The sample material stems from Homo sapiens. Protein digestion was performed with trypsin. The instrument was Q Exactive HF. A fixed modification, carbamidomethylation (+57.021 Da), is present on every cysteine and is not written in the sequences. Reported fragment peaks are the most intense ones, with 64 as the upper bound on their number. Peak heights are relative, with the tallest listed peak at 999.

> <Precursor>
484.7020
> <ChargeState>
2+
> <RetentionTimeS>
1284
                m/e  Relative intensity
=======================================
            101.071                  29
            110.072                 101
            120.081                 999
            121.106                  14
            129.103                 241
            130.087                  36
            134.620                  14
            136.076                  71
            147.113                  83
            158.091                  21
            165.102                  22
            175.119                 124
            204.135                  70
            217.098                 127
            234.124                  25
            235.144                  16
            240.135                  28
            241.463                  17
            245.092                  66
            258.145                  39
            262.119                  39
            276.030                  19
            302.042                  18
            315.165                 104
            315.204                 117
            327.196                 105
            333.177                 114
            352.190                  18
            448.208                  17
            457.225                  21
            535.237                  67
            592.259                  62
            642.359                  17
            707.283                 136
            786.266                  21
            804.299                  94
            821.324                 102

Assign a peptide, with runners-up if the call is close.
FNDGDSGEK [confident, 98%]

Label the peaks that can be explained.
F immonium at 120.081; y1-H2O at 129.103; y7 at 707.283; y3 at 333.177; y3-H2O at 315.165; y8 at 821.324; y8-NH3 at 804.299; y1 at 147.113; y5 at 535.237; b2-NH3 at 245.092; y6 at 592.259; b2 at 262.119; y2-H2O at 258.145; y1-NH3 at 130.087; a2 at 234.124